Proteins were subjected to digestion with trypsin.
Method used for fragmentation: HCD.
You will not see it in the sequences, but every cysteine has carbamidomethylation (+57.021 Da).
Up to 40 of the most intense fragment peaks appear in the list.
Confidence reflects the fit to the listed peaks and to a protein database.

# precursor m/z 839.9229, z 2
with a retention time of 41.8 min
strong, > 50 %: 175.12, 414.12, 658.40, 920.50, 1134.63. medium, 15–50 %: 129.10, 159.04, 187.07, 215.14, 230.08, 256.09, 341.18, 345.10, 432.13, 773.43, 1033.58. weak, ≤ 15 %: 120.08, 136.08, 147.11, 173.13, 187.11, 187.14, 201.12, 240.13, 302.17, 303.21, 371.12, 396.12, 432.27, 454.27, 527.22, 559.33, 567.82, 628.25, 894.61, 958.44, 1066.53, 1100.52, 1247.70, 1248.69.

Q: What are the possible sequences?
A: {"[+43.0058]-DADSITLFDVQQKR": "very high"}

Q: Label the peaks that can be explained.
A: 120.08 is imm(F); 159.04 is b1; 173.13 is internal SI-CO; 175.12 is y1; 187.07 is internal AD; 187.14 is internal IT-CO; 201.12 is internal SI; 215.14 is internal IT; 230.08 is b2; 302.17 is internal SIT; 303.21 is y2; 345.10 is b3; 414.12 is b4-H2O; 432.13 is b4; 527.22 is b5-H2O; 559.33 is y4; 567.82 is y9++; 628.25 is b6-H2O; 658.40 is y5; 773.43 is y6; 920.50 is y7; 1033.58 is y8; 1134.63 is y9; 1247.70 is y10

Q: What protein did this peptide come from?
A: Coatomer subunit alpha (COPA, P53621), residues 468 to 481.

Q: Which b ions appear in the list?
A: b1, b2, b3 and b4.